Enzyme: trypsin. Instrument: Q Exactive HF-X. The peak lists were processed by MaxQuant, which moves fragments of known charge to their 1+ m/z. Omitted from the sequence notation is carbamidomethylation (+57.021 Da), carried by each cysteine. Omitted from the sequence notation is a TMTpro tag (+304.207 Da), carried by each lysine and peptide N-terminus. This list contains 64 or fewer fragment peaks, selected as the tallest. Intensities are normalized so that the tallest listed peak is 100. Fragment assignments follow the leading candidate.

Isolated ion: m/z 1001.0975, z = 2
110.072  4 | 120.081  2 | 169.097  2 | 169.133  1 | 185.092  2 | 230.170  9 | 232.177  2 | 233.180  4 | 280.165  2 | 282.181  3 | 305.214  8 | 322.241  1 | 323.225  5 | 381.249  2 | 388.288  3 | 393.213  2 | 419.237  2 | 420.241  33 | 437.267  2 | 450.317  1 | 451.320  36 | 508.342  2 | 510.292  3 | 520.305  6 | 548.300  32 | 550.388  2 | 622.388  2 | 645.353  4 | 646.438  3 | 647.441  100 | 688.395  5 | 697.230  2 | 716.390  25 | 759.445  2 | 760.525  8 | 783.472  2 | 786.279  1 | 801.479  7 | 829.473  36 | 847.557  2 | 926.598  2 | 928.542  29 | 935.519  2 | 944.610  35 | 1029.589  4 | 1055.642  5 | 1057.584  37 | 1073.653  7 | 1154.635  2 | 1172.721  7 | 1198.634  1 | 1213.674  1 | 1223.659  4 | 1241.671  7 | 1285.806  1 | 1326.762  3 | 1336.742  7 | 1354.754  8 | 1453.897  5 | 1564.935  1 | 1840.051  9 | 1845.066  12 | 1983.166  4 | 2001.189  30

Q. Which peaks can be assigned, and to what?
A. 451.320 y1 +K; 550.388 y2 +V; 647.441 y3 +P; 760.525 y4 +I; 847.557 y5 +S; 944.610 y6 +P; 1073.653 y7 +E; 1172.721 y8 +V; 1285.806 y9 +I; 1453.897 y11 +PA; 420.241 b1 +D; 548.300 b2 +Q; 645.353 b3 +P; 716.390 b4 +A; 829.473 b5 +I; 928.542 b6 +V; 1057.584 b7 +E; 1154.635 b8 +P; 1241.671 b9 +S; 1354.754 b10 +I; 926.598 y6-H2O; 1055.642 y7-H2O; 1564.935 y12-NH3; 1223.659 b9-H2O; 1336.742 b10-H2O; 520.305 a2; 688.395 a4; 801.479 a5; 1029.589 a7; 1213.674 a9; 1326.762 a10; 2001.189 precursor; 169.097 internal PA; 185.092 internal PS; 282.181 internal PAI; 381.249 internal PAIV; 510.292 internal PAIVE; 305.214 tag ion

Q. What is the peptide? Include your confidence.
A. DQPAIVEPSIPVK
Confidence in the match: secure
Could also be: -

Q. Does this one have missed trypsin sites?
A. The peptide contains none.